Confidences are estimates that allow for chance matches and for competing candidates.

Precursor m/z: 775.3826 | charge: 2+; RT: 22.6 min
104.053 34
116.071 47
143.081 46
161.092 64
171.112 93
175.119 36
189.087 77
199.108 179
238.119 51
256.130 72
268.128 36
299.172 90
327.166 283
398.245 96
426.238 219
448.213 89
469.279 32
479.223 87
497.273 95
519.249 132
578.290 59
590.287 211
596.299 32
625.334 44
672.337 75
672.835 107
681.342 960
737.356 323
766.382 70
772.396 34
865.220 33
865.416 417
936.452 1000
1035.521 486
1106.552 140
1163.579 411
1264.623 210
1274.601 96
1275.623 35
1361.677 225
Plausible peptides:
  STPTGAVAQFAASGER (almost certain, 99%)
Molecular formula: C65H104N20O24 | Mass error: -1.7 ppm | Explained intensity: 88% | Backbone bonds with an ion: 12 of 15 | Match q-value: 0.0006 | Protein match: Pyruvate:ferredoxin oxidoreductase (nifJ, A0A4P9C5U9) | Position in protein: 1010-1025 | Taxon: Eubacterium maltosivorans | Precursor neutral mass: 1548.751 Da | Stretches of unproven order: S1-T2, S13-E15
Ion assignments: int AA = 143.081, a2 = 161.092, int AV = 171.112, y1 = 175.119, b2 = 189.087, int TP = 199.108, int PTG-18 = 238.119, int PTG = 256.130, b3-18 = 268.128, int VAQ = 299.172, int PTGA = 327.166, y4 = 448.213, int PTGAVA = 497.273, y5 = 519.249, y6 = 590.287, b7-18 = 596.299, y14-18(2+) = 672.337, y14-17(2+) = 672.835, y14(2+) = 681.342, y7 = 737.356, prec-18(2+) = 766.382, y8 = 865.416, y9 = 936.452, y10 = 1035.521, y11 = 1106.552, y12 = 1163.579, y13 = 1264.623, y14 = 1361.677

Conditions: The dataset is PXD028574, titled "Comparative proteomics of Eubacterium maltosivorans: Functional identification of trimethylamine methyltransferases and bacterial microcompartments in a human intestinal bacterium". Organism: Eubacterium maltosivorans. Cell pellets were sonicated, reduced (DTT), denatured (urea), alkylated (acrylamide), cleaned up by PAC on speedbeads, trypsin-digested overnight; peptides analysed by nanoLC-MS/MS on an Orbitrap Exploris 480. The sample: material: cells; medium: basal medium with 2.5 g/L peptone and 2.5 g/L yeast extract; treatment: carnitine; dose: 20 mM; time: late exponential phase. The enzyme used for digestion was trypsin. Fragmentation by HCD; spectra measured on Orbitrap Exploris 480.